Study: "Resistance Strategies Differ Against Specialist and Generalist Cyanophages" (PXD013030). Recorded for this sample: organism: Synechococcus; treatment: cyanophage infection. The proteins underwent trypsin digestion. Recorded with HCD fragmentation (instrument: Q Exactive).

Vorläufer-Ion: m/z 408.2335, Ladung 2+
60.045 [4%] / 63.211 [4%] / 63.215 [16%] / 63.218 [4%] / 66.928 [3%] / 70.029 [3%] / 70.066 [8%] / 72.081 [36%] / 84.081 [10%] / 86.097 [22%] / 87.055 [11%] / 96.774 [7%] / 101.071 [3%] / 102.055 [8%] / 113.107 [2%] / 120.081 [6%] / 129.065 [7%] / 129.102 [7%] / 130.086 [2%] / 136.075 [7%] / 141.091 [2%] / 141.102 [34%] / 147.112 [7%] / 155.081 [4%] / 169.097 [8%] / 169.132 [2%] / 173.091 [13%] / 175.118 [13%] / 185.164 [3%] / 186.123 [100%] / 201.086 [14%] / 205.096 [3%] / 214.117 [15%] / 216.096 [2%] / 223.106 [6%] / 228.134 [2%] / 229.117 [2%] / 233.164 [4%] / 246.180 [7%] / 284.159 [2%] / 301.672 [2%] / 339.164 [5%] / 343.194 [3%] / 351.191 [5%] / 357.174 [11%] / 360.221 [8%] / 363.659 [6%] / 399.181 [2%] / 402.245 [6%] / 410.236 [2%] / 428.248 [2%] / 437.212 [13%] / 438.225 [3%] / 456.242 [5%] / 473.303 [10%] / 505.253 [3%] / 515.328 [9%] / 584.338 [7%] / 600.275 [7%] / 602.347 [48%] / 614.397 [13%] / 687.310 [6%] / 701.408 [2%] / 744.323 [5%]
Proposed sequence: [Carbamidomethyl]-GVELNVK
Estimated confidence: 80%
Alternatives: something unlisted (prob. 20%)
Interpreted peaks:
m/z 147.112: y1
m/z 246.180: y2
m/z 360.221: y3
m/z 473.303: y4
m/z 602.347: y5
m/z 701.408: y6
m/z 214.117: b2
m/z 456.242: b4
m/z 129.102: y1-H2O
m/z 130.086: y1-NH3
m/z 343.194: y3-NH3
m/z 584.338: y5-H2O
m/z 87.055: a1
m/z 186.123: a2
m/z 428.248: a4
m/z 228.134: int(LN)
m/z 229.117: int(VE)
m/z 339.164: int(ELN-H2O)
m/z 357.174: int(ELN)
m/z 72.081: Imm-V
m/z 84.081: Imm-K-NH3
m/z 86.097: Imm-L/I
m/z 102.055: Imm-E